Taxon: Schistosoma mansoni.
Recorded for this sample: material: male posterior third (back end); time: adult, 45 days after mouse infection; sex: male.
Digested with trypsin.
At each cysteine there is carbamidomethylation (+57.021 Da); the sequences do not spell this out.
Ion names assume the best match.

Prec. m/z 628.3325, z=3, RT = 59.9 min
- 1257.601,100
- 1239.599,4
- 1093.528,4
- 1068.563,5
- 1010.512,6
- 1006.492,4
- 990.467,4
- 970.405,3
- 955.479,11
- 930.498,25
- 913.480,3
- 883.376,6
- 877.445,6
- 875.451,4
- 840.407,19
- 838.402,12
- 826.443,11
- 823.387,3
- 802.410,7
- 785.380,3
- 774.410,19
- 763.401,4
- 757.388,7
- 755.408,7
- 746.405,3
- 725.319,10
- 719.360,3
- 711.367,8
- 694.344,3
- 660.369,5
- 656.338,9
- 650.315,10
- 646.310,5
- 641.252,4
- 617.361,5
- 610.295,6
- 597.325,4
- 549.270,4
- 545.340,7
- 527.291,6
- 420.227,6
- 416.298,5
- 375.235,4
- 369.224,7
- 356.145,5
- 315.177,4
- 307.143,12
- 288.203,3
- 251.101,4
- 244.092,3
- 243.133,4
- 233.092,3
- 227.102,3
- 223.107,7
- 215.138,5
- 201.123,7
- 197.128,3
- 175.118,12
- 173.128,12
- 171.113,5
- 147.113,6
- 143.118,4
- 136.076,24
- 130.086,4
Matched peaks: 130.086 [y1-NH3+], 147.113 [y1+], 356.145 [internal-PEE], 416.298 [y3+], 545.340 [y4+], 597.325 [b5+], 660.369 [y5+], 694.344 [b6-NH3+], 711.367 [b6+], 757.388 [y6-NH3+], 774.410 [y6+], 823.387 [b7-NH3+], 840.407 [b7+], 913.480 [y8-NH3+], 930.498 [y8+], 1010.512 [b9+]
Match: KPEEINELGVNDELRK
Confidence: 99%
Chemical formula: C80H135N23O29
Explained intensity: 24%
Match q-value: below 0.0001
Residues whose order the peaks leave open: K1-I5, L14-R15
Looks chimeric with: YSENLTEICK, charge 2, m/z 628.79; its peaks: 251.101 [b2+], 307.143 [y2+], 420.227 [y3+], 549.270 [y4+], 650.315 [y5+], 763.401 [y6+], 877.445 [y7+], 1006.492 [y8+]